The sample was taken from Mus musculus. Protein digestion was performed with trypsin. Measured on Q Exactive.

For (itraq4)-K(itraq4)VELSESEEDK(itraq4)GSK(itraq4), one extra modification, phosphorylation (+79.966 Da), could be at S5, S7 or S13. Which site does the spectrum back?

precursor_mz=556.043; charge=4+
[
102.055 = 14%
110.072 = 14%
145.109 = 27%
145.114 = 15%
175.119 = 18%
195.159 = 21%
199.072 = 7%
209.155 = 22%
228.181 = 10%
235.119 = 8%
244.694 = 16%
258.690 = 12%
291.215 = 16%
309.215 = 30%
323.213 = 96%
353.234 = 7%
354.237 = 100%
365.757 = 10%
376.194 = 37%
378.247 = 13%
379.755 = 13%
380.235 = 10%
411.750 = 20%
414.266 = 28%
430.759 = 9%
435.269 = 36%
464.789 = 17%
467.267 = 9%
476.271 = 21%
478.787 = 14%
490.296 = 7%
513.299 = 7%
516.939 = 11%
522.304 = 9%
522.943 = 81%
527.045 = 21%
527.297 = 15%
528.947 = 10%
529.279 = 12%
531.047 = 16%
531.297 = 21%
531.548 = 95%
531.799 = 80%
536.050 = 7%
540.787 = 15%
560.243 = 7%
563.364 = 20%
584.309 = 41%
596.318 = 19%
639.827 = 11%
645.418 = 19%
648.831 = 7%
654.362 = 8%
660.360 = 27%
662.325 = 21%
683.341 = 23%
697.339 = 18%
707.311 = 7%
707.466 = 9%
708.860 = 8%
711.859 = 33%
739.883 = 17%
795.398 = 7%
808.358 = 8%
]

Site: S5. Peptide: (itraq4)-K(itraq4)VELS(ph)ESEEDK(itraq4)GSK(itraq4). y8²⁺ at 584.309 and y9²⁺ at 648.831 can be explained by S5 but not by S7. y4²⁺ at 354.237, y3 at 435.269 and y8²⁺ at 584.309 will fit S5 but will not fit S13.

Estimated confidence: near certain, 99%
Explained peaks: 291.22 is y1 | 378.25 is y2 | 435.27 is y3 | 707.47 is y4 | 354.24 is y4²⁺ | 411.75 is y5²⁺ | 476.27 is y6²⁺ | 584.31 is y8²⁺ | 648.83 is y9²⁺ | 209.16 is b1²⁺ | 258.69 is b2²⁺ | 645.42 is b3 | 323.21 is b3²⁺ | 379.76 is b4²⁺ | 467.27 is y6-H2O²⁺ | 639.83 is y9-H2O²⁺ | 683.34 is y10-H3PO4²⁺ | 739.88 is y11-H3PO4²⁺ | 414.27 is b5-H3PO4²⁺ | 478.79 is b6-H3PO4²⁺ | 522.30 is b7-H3PO4²⁺ | 708.86 is b10-H3PO4²⁺ | 531.55 is precursor-H3PO4⁴⁺ | 102.06 is immonium E | 145.11 is whole tag | 531.80 is precursor-H3PO4⁴⁺ iso1